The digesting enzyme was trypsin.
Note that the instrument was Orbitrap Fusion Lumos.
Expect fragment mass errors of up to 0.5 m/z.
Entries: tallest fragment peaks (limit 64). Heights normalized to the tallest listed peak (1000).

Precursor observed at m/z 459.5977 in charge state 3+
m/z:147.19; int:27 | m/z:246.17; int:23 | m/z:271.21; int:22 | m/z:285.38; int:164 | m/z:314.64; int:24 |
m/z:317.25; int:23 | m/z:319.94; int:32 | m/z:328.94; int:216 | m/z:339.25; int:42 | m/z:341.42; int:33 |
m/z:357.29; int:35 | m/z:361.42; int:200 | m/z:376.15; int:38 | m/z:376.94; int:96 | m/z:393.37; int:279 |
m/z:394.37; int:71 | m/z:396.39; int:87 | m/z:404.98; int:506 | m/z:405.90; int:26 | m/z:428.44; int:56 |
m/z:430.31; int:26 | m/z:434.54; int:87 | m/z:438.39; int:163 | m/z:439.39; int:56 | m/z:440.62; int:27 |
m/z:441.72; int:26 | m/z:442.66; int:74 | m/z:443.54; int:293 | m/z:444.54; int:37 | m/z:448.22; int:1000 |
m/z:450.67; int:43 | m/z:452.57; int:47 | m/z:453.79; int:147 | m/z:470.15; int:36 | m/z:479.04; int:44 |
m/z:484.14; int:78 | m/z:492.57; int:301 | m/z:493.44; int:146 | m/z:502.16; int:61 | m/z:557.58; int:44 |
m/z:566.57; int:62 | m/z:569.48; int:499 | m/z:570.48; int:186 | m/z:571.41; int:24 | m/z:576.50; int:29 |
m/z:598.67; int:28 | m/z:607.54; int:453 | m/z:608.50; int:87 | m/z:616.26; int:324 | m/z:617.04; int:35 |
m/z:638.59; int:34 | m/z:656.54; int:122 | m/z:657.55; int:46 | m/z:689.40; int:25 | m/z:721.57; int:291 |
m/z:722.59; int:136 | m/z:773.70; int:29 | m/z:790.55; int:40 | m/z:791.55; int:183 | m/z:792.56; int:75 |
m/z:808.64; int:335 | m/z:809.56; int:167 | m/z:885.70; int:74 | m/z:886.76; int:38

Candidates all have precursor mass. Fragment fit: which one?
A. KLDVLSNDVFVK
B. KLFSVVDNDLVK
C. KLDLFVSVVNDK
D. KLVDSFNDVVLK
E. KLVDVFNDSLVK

Option A: KLDVLSNDVFVK.

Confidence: very high
Peak identities: {"y1": 147.19, "b5^2+": 285.38, "b6^2+": 328.94, "b3": 357.29, "y6^2+": 361.42, "b7-H2O^2+": 376.94, "y3": 393.37, "y3 isotope": 394.37, "y7^2+": 404.98, "b8-H2O^2+": 434.54, "b4-H2O": 438.39, "b8^2+": 443.54, "prec-H2O^3+": 453.79, "y4": 492.57, "b10^2+": 566.57, "b5": 569.48, "b5 isotope": 570.48, "y5": 607.54, "y5 isotope": 608.50, "b11^2+": 616.26, "b6-H2O": 638.59, "b6": 656.54, "b6 isotope": 657.55, "y6": 721.57, "y6 isotope": 722.59, "y7-H2O": 790.55, "y7-NH3": 791.55, "y7-NH3 isotope": 792.56, "y7": 808.64, "y7 isotope": 809.56, "b8": 885.70, "b8 isotope": 886.76}